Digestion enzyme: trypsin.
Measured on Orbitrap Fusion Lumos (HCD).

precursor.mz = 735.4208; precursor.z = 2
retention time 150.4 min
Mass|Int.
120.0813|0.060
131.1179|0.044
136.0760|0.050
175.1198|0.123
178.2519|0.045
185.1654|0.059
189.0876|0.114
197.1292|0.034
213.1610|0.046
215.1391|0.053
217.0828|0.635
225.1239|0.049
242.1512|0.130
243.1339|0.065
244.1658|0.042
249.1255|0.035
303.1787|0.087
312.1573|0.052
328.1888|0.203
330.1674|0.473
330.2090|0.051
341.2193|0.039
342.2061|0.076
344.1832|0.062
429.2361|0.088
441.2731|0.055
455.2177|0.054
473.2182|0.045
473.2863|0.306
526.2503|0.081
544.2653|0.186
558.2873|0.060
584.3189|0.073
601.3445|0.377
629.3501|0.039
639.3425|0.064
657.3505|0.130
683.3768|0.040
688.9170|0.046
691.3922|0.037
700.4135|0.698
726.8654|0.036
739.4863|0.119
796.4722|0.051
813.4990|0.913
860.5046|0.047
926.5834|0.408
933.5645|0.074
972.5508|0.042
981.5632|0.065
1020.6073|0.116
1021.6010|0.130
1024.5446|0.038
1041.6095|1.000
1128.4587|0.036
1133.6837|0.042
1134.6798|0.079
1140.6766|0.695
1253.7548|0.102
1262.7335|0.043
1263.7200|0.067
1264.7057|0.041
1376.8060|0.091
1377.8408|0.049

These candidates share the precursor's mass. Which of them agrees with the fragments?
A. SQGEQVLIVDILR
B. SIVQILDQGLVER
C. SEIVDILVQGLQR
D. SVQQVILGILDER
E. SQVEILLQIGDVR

Answer: C

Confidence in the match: almost certain, 99%
Fragment ions:
y1 175.1198
internal IV-CO 185.1654
a2 189.0876
internal IV 213.1610
internal EI-CO 215.1391
b2 217.0828
internal EI-H2O 225.1239
internal EI 243.1339
y2 303.1787
b3-H2O 312.1573
internal IVD 328.1888
b3 330.1674
internal LVQ 341.2193
internal EIV 342.2061
b4 429.2361
internal IVDI 441.2731
y4 473.2863
b5-H2O 526.2503
b5 544.2653
y5-NH3 584.3189
y5 601.3445
a6 629.3501
b6-H2O 639.3425
b6 657.3505
y6 700.4135
y7-NH3 796.4722
y7 813.4990
y8 926.5834
y9 1041.6095
y10 1140.6766
y11 1253.7548
Probably co-isolated: IQLETEILEISGHGPLILAR, charge 3, m/z 734.75; its peaks: b2 242.1512, y7 739.4863, y9 933.5645, y11 1133.6837, y12 1262.7335